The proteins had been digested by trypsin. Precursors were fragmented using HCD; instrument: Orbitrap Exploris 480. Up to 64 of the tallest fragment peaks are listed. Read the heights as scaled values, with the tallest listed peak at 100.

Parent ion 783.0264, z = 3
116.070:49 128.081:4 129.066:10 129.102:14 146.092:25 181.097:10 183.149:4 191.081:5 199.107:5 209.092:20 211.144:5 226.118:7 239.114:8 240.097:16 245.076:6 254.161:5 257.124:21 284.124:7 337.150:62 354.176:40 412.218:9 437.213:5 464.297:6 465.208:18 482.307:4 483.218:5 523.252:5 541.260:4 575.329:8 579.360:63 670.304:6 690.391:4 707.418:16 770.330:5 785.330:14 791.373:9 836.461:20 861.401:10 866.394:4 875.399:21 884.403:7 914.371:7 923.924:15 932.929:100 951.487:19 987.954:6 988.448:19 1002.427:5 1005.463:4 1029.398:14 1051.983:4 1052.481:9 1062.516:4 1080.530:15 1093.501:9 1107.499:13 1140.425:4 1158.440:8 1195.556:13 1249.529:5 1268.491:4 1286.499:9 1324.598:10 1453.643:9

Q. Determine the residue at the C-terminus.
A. The residue is proline (P).

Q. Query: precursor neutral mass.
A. 2346.057 Da, found by subtracting 1.00728 from the m/z and multiplying the difference by 3.

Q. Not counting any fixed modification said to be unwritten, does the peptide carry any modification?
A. Negative.

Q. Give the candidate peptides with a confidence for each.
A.
#1 EPQQPGEKEEDEDEQPRPIP - confident, 99%

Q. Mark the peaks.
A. y1 116.070, y4 482.307, y5 579.360, y6 707.418, y7 836.461, y8 951.487, y9 1080.530, y10 1195.556, y11 1324.598, y12 1453.643, y13^2 791.373, y15^2 884.403, y16^2 932.929, b4 483.218, y2-H2O 211.144, y4-H2O 464.297, y6-NH3 690.391, y9-H2O 1062.516, y15-H2O^2 875.399, y16-H2O^2 923.924, y17-H2O^2 987.954, y17-NH3^2 988.448, y18-H2O^2 1051.983, y18-NH3^2 1052.481, b2-H2O 209.092, b3-H2O 337.150, b4-H2O 465.208, b9-H2O 1005.463, b11-H2O 1249.529, b17-H2O^2 1002.427, b19-H2O^2 1107.499, a2 199.107, internal-PQ 226.118, internal-ED 245.076, internal-PR 254.161, internal-QQ 257.124, internal-PGE 284.124, internal-PQQ 354.176, internal-PGEK 412.218, internal-PGEKE 541.260, internal-PGEKEE 670.304

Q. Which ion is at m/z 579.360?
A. At m/z 579.360: y5, corresponding to the last 5 residues (PRPIP), charge 1+.

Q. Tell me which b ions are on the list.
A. b4.

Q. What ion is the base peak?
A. Assignment for m/z 932.929: y16^2, i.e. the last 16 residues (PGEKEEDEDEQPRPIP), charge 2+.

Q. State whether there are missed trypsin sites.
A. missed=1; after K8.